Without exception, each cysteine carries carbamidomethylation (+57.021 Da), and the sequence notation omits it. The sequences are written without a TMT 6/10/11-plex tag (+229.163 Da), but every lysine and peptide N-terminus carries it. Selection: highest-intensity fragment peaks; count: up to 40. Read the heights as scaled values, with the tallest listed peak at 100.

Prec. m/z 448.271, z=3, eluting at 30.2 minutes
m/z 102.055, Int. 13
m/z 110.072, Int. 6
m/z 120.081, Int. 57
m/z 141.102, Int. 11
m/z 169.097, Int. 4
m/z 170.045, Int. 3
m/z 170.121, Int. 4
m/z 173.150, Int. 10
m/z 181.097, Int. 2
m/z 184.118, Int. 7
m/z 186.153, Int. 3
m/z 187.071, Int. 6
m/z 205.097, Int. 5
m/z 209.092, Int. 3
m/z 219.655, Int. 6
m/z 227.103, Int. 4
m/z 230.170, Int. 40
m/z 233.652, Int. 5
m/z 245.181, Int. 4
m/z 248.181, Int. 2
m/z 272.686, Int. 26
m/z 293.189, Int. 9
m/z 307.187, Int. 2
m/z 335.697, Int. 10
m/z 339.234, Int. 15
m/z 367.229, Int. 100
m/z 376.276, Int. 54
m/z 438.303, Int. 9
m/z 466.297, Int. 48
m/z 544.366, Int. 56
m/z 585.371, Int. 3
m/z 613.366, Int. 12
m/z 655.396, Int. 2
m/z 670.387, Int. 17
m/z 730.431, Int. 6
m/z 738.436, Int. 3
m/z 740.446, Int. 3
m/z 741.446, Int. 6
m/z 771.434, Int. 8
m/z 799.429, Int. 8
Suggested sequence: HVFGQ[+0.9840]PAK (fairly confident)
Calculated monoisotopic mass: 1341.7811 Da | Explained intensity: 88% | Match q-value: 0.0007 | Protein's organism: Rattus norvegicus | Neutral mass: 1341.791 Da | Order not fixed by the main ion series: P6-A7
Peak identities: y1 at 376.28, y3 at 544.37, y3²⁺ at 272.69, y5 at 730.43, b1 at 367.23, b1²⁺ at 184.12, b2 at 466.30, b2²⁺ at 233.65, b3 at 613.37, b3²⁺ at 307.19, b4 at 670.39, b4²⁺ at 335.70, b5 at 799.43, y4-H2O at 655.40, a1 at 339.23, a2 at 438.30, a3 at 585.37, a5 at 771.43, internal-PA-CO at 141.10, internal-PA at 169.10, internal-GQ[+0.9840] at 187.07, internal-FG at 205.10, internal-Q[+0.9840]P at 227.10, Imm-H at 110.07, Imm-F at 120.08, intact tag at 230.17

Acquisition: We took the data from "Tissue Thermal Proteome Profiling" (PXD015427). The sample comes from Rattus norvegicus. The protease here was trypsin. The mass spectrometer used was Q Exactive, with HCD as the fragmentation method.